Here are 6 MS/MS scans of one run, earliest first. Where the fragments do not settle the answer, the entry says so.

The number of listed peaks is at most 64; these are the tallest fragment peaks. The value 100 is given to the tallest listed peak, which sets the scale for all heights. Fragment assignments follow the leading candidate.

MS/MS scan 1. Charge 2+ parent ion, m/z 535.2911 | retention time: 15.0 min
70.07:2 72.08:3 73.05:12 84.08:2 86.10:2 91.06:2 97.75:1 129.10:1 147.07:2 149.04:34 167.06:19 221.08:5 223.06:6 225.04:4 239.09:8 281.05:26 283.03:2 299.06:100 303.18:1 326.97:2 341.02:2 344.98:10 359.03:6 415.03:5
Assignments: imm. P at 70.07, imm. V at 72.08, imm. K-NH3 at 84.08, y2+ at 303.18
Best candidate: KVAQENPQR
Certainty: 0.25
Precursor neutral mass: 1068.568 Da

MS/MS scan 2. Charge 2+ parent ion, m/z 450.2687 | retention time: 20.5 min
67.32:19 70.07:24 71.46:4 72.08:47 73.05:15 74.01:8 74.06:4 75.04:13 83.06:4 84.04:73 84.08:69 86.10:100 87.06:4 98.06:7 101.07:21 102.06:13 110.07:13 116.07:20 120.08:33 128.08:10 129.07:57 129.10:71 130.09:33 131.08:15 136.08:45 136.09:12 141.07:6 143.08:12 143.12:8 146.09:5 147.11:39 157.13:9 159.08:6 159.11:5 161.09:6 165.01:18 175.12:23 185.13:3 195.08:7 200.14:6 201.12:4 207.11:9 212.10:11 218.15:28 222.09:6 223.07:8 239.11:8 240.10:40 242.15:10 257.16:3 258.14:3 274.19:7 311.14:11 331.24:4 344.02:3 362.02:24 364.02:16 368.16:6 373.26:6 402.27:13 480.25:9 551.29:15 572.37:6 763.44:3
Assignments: imm. Q-NH3 at 84.04, imm. K-NH3 at 84.08, imm. L/I at 86.10, a1+ at 101.07, y1-H2O+ at 129.10, y1-NH3+ at 130.09, y1+ at 147.11, y2-H2O+ at 200.14, y2-NH3+ at 201.12, y2+ at 218.15, b2-H2O+ at 239.11, b2-NH3+ at 240.10, internal AGI at 242.15, b3-NH3+ at 311.14, y3+ at 331.24, b4-NH3+ at 368.16, y4+ at 402.27, b5-H2O+ at 480.25, b6-H2O+ at 551.29, y6+ at 572.37
Best candidate: QQAGIAIAK
Certainty: 0.95
Protein match: Resolvase/invertase-type recombinase catalytic domain-containing protein (BG04_5619, A0A0B6AQ78); Precursor neutral mass: 898.523 Da

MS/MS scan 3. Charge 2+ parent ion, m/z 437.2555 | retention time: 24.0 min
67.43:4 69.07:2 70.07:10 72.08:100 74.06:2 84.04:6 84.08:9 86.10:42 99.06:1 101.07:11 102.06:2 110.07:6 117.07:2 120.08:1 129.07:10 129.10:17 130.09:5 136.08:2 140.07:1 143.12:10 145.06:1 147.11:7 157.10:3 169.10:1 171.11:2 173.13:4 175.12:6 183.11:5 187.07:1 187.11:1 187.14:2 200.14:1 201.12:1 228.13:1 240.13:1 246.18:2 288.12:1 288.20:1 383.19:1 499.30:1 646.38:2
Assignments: imm. V at 72.08, imm. T at 74.06, imm. E-H2O at 84.04, imm. K-NH3 at 84.08, imm. L/I at 86.10, a2+ at 101.07, imm. E at 102.06, b2+ at 129.07, y1-H2O+ at 129.10, y1-NH3+ at 130.09, y1+ at 147.11, internal GV at 157.10, internal GE at 187.07, a3+ at 200.14, b3+ at 228.13, y2+ at 246.18, internal GET at 288.12, y6+ at 646.38
Best candidate: AGVGETLVK
Certainty: 0.40
Precursor neutral mass: 872.496 Da

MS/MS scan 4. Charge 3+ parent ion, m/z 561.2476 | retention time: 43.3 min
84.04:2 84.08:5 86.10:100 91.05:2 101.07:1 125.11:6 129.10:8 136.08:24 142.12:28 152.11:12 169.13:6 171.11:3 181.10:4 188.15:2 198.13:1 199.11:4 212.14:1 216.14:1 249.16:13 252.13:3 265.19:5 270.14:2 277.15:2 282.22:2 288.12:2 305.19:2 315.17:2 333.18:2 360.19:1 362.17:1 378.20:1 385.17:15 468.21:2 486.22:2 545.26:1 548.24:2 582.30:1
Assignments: imm. E-H2O at 84.04, imm. Y at 136.08, b3+ at 288.12, y5++ at 360.19, y4+ at 582.30
Best candidate: ASENEVDMSHPFYR
Certainty: 0.60
Precursor neutral mass: 1680.721 Da

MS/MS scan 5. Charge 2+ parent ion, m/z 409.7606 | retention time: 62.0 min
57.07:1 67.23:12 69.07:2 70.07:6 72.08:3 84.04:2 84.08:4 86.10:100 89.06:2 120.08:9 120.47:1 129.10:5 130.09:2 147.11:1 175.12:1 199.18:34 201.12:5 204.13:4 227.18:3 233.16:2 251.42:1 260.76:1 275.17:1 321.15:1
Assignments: imm. K-NH3 at 84.08, imm. L/I at 86.10, imm. F at 120.08, y1-H2O+ at 129.10, y1-NH3+ at 130.09, y1+ at 147.11, a2+ at 199.18, y2+ at 204.13, b2+ at 227.18, y3+ at 275.17
Best candidate: LIFGIAGK
Certainty: 0.30
Precursor neutral mass: 817.507 Da

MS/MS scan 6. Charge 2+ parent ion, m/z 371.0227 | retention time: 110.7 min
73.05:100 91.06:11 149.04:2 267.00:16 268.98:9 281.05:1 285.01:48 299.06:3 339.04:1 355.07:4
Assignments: no assignments
Best candidate: no confident match
Precursor neutral mass: 740.031 Da

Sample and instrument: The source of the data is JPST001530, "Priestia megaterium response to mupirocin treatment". This sample is of Priestia megaterium NBRC 15308 = ATCC 14581 origin. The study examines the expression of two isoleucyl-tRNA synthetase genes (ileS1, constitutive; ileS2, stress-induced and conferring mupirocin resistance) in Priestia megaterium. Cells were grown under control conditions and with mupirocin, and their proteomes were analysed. Peptides were produced with trypsin as the protease. These spectra were measured on Q Exactive.